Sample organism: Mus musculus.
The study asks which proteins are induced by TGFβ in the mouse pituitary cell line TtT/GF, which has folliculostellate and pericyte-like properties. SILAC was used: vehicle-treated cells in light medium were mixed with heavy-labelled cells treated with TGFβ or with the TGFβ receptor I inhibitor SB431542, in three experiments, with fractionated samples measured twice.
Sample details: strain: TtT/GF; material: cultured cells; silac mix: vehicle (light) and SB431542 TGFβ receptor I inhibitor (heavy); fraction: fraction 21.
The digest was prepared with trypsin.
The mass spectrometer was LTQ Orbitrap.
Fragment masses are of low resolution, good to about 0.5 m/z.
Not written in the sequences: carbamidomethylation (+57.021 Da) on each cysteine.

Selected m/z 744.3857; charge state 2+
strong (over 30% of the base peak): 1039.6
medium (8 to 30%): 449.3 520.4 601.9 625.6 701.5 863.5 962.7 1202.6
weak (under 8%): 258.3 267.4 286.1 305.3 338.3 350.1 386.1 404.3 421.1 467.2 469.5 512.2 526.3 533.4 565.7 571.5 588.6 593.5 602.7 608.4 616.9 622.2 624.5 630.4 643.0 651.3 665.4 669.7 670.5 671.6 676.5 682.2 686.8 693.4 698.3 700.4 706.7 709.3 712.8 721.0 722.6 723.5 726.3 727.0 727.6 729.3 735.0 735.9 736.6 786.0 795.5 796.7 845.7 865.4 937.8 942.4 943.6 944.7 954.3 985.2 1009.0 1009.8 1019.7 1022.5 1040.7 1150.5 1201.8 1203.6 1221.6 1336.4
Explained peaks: {"y3 +ANK[Label:13C(6)]": 338.3, "y5 +GM": 526.3, "y6 +V": 625.6, "y8 +GI": 795.5, "y10 +PF": 1039.6, "y10++": 520.4, "y11 +Y": 1202.6, "y11++": 601.9, "b3 +GEV": 286.1, "b4 +Y": 449.3, "b6 +PF": 693.4, "b8 +GI": 863.5, "b9 +V": 962.7, "b11 +GM": 1150.5, "y6-NH3": 608.4, "y10 13C": 1040.7}
Proposed peptide: GEVYPFGIVGMANK[Label:13C(6)]
Confidence in the match: 0.99
Also possible: none found
Mods: a heavy SILAC label on K14
Elemental formula: C62[13C]6H104N16O19S
Theoretical neutral mass: 1486.7586 Da
Backbone bonds with an ion: 6 of 13
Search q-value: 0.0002
Species: Mus musculus
Precursor neutral mass: 1486.757 Da
Order taken from the database: G1-V3, P5-F6, G7-I8, G10-M11, A12-K14